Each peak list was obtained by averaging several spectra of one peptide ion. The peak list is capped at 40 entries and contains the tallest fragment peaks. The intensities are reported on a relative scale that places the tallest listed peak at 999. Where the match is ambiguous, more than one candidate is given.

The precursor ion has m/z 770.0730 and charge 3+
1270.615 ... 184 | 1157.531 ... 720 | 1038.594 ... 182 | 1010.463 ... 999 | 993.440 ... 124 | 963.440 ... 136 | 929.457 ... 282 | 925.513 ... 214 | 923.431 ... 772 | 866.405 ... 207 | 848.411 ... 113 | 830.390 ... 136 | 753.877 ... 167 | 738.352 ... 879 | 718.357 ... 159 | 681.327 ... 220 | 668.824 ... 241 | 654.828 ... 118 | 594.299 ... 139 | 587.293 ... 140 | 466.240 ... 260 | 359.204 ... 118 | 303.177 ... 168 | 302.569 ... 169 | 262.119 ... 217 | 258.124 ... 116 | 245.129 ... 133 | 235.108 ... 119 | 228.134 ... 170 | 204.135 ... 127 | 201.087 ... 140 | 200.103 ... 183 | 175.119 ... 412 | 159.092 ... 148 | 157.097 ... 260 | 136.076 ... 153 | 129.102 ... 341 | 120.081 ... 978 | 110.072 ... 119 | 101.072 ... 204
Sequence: GVAQTQLGLGLLFSGQGSQYQR
P(correct): 0.99
Modified residues: none; Chemical formula: C101H162N30O32; Matched intensity: 74%; Order not fixed by the main ion series: G1-V2, Q4-G10
Peak labels:
y_1	175.119
y_2	303.177
y_3	466.240
y_4	594.299
y_5	681.327
y_6	738.352
y_7	866.405
y_8	923.431
y_9	1010.463
y_10	1157.531
y_11	1270.615
b_2	157.097
b_3	228.134
b_10	925.513
b_11	1038.594
y_9-NH3	993.440
a_2	129.102
internal-AQ	200.103
internal-FS	235.108
immonium Q	101.072
immonium F	120.081
immonium Y	136.076

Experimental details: The sample under study is from Escherichia coli. Which fragmentation method? HCD.